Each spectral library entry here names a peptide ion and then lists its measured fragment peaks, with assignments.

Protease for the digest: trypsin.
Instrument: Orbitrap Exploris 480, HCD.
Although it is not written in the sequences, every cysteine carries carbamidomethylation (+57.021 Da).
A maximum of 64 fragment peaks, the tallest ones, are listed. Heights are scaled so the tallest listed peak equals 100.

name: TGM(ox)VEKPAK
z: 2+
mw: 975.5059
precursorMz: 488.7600
x: [102.055,110.071,120.048,129.102,130.087,131.082,136.076,147.113,159.077,183.113,218.150,219.116,240.133,288.103,297.191,306.112,315.203,367.902,377.727,400.721,400.987,405.183,406.236,409.724,418.996,438.237,443.298,445.855,447.750,456.244,456.760,470.226,470.878,479.751,534.219,572.340,586.248,642.763,643.263,671.410,717.374,754.450,811.479,818.429,830.397,833.206,875.470]
height: [10,34,10,100,32,18,17,66,48,13,11,11,20,12,10,50,92,9,21,8,28,17,26,58,42,41,42,8,30,14,92,11,14,15,14,74,10,12,19,100,12,14,14,19,19,10,15]
assignment: ["imm(E)",null,null,"y1-H2O","y1-NH3","a2",null,"y1","b2",null,"y2",null,null,"b3-H2O","y3-H2O","b3","y3",null,"y7-CH4SO²⁺","y7-H2O²⁺",null,"b4","y8-CH4SO²⁺","y7²⁺",null,"y8²⁺","y4",null,null,null,"p-CH4SO²⁺","b5-CH4SO",null,"p-H2O²⁺","b5","y5",null,null,null,"y6",null,"y7-CH4SO",null,null,"b8",null,"y8"]
Confidence: 99%